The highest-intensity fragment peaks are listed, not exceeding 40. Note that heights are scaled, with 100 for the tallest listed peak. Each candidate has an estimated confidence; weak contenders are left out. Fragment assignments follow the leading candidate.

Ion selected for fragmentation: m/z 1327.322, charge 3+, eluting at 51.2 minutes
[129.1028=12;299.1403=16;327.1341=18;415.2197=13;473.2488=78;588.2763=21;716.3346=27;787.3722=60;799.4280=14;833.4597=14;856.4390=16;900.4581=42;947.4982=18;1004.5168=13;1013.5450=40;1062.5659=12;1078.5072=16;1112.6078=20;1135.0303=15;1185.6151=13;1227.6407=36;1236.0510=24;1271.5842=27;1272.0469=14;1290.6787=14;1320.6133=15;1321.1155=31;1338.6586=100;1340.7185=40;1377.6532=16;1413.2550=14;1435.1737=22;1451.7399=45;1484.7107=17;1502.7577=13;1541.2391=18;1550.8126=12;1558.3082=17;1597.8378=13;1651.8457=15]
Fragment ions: 299.14 -> a2; 327.13 -> b2; 473.25 -> y4; 588.28 -> y5; 716.33 -> y6; 787.37 -> y7; 900.46 -> y8; 1013.55 -> y9; 1112.61 -> y10; 1227.64 -> y11; 1320.61 -> b24²⁺; 1321.12 -> b24²⁺ 13C; 1340.72 -> y12; 1451.74 -> y27²⁺
Proposed peptide: YYFTSESVTEGHPDKVADQISDAVLDVLLAQDPNSR
Estimated probability: 90%
Close rivals: nothing close
Modifications: none; Source protein: S-adenosylmethionine synthase (metK, Q729A3); Residues: 8-43; Observed mass: 3978.944 Da; Residues whose order the peaks leave open: F3-T9, E10-V24, P33-R36
Likely also present: ATEILAAEGFTVLPYMNPDLYVAR (2+, m/z 1327.69): 415.22 -> b4; 799.43 -> b8; 833.46 -> y7; 856.44 -> b9; 947.50 -> y8; 1338.66 -> y11; 1550.81 -> y13

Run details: Species in the dataset: Nitratidesulfovibrio vulgaris str. Hildenborough and Methanococcus maripaludis S2. The sample: material: whole cells; medium: CCMA medium, anaerobic, 37 °C; time: stationary phase. The proteins underwent trypsin digestion. Acquisition: HCD on Orbitrap Exploris 480.